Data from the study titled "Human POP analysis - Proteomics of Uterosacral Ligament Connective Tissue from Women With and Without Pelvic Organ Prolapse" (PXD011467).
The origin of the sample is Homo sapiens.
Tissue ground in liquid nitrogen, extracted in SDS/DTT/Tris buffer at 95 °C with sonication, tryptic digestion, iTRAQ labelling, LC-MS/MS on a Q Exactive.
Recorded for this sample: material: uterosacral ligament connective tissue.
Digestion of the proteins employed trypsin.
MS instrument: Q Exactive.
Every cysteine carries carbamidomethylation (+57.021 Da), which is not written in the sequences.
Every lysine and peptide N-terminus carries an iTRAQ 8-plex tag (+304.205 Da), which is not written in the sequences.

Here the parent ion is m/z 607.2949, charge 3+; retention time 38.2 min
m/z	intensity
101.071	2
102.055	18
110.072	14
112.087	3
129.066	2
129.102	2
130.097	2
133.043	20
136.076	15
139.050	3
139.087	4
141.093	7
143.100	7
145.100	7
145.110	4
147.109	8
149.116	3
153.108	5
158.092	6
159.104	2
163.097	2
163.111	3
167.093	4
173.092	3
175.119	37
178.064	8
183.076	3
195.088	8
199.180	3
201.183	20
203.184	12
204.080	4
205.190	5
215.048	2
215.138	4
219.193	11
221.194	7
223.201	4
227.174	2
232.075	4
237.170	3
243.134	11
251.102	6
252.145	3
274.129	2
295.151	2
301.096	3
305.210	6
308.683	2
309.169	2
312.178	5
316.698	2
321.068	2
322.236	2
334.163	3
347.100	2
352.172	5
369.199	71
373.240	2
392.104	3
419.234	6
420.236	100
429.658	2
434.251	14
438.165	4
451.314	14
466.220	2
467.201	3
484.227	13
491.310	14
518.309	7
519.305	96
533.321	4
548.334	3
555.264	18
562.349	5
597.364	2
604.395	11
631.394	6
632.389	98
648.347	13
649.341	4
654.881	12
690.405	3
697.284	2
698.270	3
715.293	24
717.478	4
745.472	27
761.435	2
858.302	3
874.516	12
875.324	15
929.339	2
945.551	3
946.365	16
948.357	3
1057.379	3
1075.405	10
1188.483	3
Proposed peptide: DVLLEACCADGHR [99%]
Chemical formula: C67[13C]7H122N23[15N]O25S2 | Calculated mass: 1818.8660 Da | Mass error: -1.7 ppm | Share of listed intensity explained: 72% | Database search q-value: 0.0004 | Specificity: one end was not made by the enzyme
Labelled peaks:
420.236	b1
632.389	b3
519.305	b2
369.199	y3
175.119	y1
745.472	b4
715.293	y6
133.043	immonium C(cam)
102.055	immonium E
555.264	y5
946.365	y8
875.324	y7
491.310	a2
110.072	immonium H
484.227	y4
874.516	b5
243.134	internal-LE
604.395	a3
1075.405	y9
195.088	internal-GH
158.092	y1-NH3
305.210	cleaved tag
312.178	y2
352.172	y3-NH3
204.080	internal-AC-CO
438.165	y7^2+
717.478	a4
215.138	internal-LE-CO
232.075	internal-AC
167.093	internal-GH-CO
1057.379	y9-H2O
858.302	y7-NH3
698.270	y6-NH3
945.551	b6
199.180	internal-LL-CO
467.201	y4-NH3
1188.483	y10
112.087	immonium R-NH3
392.104	internal-ACC
295.151	y2-NH3
227.174	internal-LL
697.284	y6-H2O
321.068	internal-CC
929.339	y8-NH3
347.100	internal-CAD
466.220	y4-H2O
429.658	y7-NH3^2+